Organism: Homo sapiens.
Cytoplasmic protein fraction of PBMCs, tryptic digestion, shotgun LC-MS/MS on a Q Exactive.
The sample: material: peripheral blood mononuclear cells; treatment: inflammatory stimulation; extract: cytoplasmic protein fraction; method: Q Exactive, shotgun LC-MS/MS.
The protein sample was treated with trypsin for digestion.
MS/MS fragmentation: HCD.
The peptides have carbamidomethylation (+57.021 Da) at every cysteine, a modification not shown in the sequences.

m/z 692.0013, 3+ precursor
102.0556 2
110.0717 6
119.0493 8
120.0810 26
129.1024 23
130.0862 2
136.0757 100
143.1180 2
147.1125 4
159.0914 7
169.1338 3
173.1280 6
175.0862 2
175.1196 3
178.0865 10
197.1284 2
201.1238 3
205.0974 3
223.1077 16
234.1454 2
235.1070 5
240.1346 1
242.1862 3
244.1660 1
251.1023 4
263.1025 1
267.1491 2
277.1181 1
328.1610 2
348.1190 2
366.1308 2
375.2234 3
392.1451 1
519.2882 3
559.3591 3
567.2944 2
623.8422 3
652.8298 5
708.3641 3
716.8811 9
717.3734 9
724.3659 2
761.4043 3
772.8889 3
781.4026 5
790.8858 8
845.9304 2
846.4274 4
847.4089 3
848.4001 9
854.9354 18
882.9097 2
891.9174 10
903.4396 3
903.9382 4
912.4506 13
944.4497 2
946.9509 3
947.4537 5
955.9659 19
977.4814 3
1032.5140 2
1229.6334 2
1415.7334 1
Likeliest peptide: YSDFEWLRSELERESK
Assignment confidence: 99%
Theoretical neutral mass: 2072.9803 Da; Precursor mass error: +0.8 ppm; Matched intensity: 72%; Protein: Sorting nexin-3 (SNX3, O60493); Protein positions: 71-86; Species: Homo sapiens; Order not fixed by the main ion series: S9-E12, R13-E14
Peak identities: 102.0556 E immonium, 120.0810 F immonium, 129.1024 y1-H2O, 130.0862 y1-NH3, 136.0757 Y immonium, 147.1125 y1, 159.0914 W immonium, 223.1077 a2, 234.1454 y2, 235.1070 internal-DF-CO, 251.1023 b2, 263.1025 internal-DF, 277.1181 internal-FE, 348.1190 b3-H2O, 366.1308 b3, 392.1451 internal-DFE, 519.2882 y4, 567.2944 y9 2+, 623.8422 y10 2+, 708.3641 y11-NH3 2+, 716.8811 y11 2+, 772.8889 y12-NH3 2+, 781.4026 y12 2+, 845.9304 y13-H2O 2+, 846.4274 y13-NH3 2+, 847.4089 b13-H2O 2+, 854.9354 y13 2+, 903.4396 y14-H2O 2+, 903.9382 y14-NH3 2+, 912.4506 y14 2+, 946.9509 y15-H2O 2+, 947.4537 y15-NH3 2+, 955.9659 y15 2+, 977.4814 y8, 1415.7334 y11-NH3